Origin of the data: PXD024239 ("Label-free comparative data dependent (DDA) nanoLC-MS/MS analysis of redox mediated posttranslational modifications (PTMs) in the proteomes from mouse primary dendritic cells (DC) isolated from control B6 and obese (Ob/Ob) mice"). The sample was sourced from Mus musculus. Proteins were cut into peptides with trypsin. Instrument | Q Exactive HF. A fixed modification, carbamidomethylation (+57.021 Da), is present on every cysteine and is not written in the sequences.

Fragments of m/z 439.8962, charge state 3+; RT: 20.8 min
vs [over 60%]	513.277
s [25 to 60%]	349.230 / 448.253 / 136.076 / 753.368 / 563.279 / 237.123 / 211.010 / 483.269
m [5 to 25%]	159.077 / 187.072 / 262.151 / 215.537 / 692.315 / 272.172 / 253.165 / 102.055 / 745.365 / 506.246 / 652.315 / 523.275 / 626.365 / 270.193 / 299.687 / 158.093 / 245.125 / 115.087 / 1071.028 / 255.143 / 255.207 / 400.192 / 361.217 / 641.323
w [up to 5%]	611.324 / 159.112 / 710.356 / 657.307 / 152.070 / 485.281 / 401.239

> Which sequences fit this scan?
IRQDIEDSVSR (confidence 0.99)

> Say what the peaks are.
y2 at 262.151 | y3 at 361.217 | y4 at 448.253 | y5 at 563.279 | y6 at 692.315 | b2 at 270.193 | b4 at 513.277 | b5 at 626.365 | y1-NH3 at 158.093 | y2-NH3 at 245.125 | b2-NH3 at 253.165 | a4 at 485.281 | RQD internal at 400.192 | immonium E at 102.055

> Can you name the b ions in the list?
b2, b4 and b5.

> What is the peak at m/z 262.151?
m/z 262.151 corresponds to y2, i.e. the last 2 residues (SR), charge 1+.

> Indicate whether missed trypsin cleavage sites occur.
The chain stayed uncut after R2, which makes 1.

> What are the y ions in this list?
y2, y3, y4, y5 and y6.